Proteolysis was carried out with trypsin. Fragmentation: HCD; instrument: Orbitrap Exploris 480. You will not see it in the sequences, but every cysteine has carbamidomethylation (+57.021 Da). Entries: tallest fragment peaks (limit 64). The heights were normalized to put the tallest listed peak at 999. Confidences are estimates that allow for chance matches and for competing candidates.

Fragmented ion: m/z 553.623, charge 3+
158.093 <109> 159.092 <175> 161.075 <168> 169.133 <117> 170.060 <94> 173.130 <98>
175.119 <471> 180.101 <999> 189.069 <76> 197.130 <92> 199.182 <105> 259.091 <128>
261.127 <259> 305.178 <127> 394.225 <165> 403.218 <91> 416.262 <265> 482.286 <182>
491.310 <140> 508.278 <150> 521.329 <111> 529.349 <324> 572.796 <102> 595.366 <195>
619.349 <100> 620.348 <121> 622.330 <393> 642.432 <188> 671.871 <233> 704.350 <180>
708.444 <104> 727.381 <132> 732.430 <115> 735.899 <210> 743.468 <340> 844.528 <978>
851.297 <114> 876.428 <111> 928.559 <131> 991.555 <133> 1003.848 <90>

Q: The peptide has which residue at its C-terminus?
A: Arginine (R)

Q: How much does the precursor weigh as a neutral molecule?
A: The m/z less the proton mass (1.00728), all multiplied by 3, is 1657.847 Da.

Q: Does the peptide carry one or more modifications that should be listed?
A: No modification to report.

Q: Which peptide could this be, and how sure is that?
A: {"GMQVVELDRDLVER": "very strong"}

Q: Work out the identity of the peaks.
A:
m/z 158.093: y1-NH3
m/z 161.075: a2
m/z 175.119: y1
m/z 189.069: b2
m/z 394.225: y6 2+
m/z 508.278: y8 2+
m/z 572.796: y9 2+
m/z 622.330: y10 2+
m/z 671.871: y11 2+
m/z 727.381: y12-NH3 2+
m/z 735.899: y12 2+

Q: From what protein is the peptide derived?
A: Ribosomal RNA small subunit methyltransferase A (rsmA, Q1LRA1), residues 61 to 74.

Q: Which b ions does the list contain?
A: b2.

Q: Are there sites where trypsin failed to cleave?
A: The peptide has 1, after R9.

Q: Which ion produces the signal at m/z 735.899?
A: The annotation at m/z 735.899 is y12 2+, which stands for the last 12 residues (QVVELDRDLVER), charge 2+.